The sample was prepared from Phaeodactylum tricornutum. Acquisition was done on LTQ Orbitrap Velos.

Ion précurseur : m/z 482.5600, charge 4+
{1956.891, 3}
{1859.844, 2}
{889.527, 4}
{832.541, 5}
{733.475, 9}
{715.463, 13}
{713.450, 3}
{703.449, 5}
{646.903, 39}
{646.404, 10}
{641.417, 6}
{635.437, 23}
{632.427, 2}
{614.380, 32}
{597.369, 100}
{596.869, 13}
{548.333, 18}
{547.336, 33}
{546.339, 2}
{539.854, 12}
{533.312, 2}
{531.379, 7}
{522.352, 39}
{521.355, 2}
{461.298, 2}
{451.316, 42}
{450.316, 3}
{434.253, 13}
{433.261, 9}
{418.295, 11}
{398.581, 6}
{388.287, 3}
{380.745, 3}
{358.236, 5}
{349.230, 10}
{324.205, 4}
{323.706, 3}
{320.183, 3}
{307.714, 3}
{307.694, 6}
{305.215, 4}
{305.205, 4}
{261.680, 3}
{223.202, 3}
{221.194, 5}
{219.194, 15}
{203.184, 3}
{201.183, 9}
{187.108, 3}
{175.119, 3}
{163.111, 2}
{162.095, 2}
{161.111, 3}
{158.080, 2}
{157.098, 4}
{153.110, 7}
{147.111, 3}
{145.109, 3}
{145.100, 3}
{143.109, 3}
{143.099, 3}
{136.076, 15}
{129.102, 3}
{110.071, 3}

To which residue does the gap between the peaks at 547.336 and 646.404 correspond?
For a gap of 99.068, the match is valine (V), with residue mass 99.068.

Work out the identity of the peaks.
451.316 = y1 +K(+304.21), 522.352 = y2 +A, 261.680 = y2(2+), 635.437 = y3 +L, 641.417 = y6(2+) +K(+304.21)DV, 434.253 = b1 +(+304.21)-E, 547.336 = b2 +L, 646.404 = b3 +V, 539.854 = b4(2+) +K(+304.21), 597.369 = b5(2+) +D, 646.903 = b6(2+) +V, 703.449 = b7(2+) +L, 548.333 = int. K(+304.21)D, 305.215 = cleaved tag

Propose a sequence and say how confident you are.
(+304.21)-ELVK(+304.21)DVLAK(+304.21)
Conf.: 0.99

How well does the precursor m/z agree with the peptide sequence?
Calculated m/z 482.5643 implies an error of -9.0 ppm.

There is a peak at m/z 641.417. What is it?
The identity of the m/z 641.417 peak is y6(2+): the last 6 residues (KDVLAK), charge 2+.

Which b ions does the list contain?
b1, b2, b3, b4, b5, b6 and b7.

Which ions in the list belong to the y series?
y1, y2, y3 and y6.